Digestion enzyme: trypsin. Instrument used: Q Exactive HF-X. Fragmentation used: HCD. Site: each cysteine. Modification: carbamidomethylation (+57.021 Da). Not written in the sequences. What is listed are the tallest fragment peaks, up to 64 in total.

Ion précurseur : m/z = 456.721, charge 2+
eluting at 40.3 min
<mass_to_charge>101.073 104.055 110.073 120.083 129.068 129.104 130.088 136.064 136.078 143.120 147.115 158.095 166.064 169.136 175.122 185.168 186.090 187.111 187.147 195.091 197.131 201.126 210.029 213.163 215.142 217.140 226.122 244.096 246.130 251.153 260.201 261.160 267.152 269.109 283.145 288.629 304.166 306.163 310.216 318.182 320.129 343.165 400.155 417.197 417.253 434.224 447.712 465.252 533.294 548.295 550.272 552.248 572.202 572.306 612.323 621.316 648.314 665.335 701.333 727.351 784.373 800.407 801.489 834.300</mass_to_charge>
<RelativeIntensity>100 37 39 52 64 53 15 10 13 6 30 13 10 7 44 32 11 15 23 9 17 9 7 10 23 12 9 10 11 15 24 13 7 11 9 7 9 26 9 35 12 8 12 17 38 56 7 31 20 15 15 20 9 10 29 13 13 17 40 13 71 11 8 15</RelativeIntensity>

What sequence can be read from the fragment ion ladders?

Precursor m/z = 456.721, charge = 2+, neutral mass = 911.427 Da.

From a start of water plus a proton (19.018), the y ions read from the C-terminal end:
y1 147.115: +128.097 = K
y2 261.160: +114.045 = N
y3 318.182: +57.022 = G
y4 465.252: +147.070 = F
y5 612.323: +147.071 = F
y6 727.351: +115.028 = D
y7 784.373: +57.022 = G
Whole peptide (MH+) minus the last y ion: 128.06 = a gap that could be Q, or A + G

b ladder, starting at 1.007 for a proton, read from the N-terminus:
b ion 129.068: +128.061 = a gap that could be Q, or A + G
b ion 186.090: +57.022 = G

What the steps support is <128.061>GDFFGNK; they leave the rest open.

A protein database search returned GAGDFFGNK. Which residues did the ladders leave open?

128.061: GA, 128.059 by calculation
Calculated mass 911.414 Da; observed 911.427 Da.

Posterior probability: 99%
What each peak is: a2 at 101.073 | y7 at 784.373 | b2 at 129.068 | y1-H2O at 129.104 | imm. F at 120.083 | y3 at 318.182 | y4 at 465.252 | y1 at 147.115 | y5 at 612.323 | y1-NH3 at 130.088 | y2 at 261.160 | y6 at 727.351 | a3 at 158.095 | int. GDF at 320.129 | b3 at 186.090 | int. AGD at 244.096 | precursor-H2O 2+ at 447.712